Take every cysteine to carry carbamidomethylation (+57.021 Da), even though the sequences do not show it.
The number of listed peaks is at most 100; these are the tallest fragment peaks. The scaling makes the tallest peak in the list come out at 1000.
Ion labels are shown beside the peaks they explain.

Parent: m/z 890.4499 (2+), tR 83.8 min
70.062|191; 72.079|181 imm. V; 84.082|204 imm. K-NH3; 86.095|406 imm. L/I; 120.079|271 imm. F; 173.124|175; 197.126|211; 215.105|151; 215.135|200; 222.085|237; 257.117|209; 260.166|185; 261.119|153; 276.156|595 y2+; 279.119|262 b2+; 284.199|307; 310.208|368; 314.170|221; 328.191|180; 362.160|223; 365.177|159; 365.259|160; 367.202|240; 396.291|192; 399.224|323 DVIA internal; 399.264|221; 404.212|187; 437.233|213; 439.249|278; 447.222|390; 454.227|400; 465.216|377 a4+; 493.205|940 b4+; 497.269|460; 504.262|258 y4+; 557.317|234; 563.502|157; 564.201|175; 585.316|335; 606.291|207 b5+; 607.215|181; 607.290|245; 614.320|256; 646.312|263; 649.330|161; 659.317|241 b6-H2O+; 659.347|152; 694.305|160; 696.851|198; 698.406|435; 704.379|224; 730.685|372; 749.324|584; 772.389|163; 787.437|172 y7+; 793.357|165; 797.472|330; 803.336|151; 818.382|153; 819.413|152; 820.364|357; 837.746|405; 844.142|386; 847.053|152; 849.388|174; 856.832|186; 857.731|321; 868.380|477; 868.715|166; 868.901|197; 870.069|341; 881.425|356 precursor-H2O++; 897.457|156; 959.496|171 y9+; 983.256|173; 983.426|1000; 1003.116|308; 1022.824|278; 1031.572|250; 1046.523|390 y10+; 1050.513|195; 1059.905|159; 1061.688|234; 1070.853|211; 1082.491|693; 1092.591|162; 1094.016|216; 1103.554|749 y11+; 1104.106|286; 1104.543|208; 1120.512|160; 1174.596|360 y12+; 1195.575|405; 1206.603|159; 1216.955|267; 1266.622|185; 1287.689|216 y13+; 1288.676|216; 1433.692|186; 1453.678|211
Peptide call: FMDVIAGSGDVLADIEK
Estimated confidence: confident
Alternative assignments: none close
Molecular formula: C78H126N18O27S; Calculated mass: 1778.8761 Da; Backbone bonds with an ion: 9 of 16; Measured neutral mass: 1778.885 Da

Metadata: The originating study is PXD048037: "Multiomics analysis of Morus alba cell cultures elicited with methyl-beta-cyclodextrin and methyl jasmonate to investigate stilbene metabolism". Species: Morus alba. Recorded for this sample: material: suspension culture cells; extract: total protein, phenol extraction, tryptic digest. Digestion protease: trypsin. Mass spectrometer 6550 iFunnel Q-TOF LC/MS, fragmentation CID.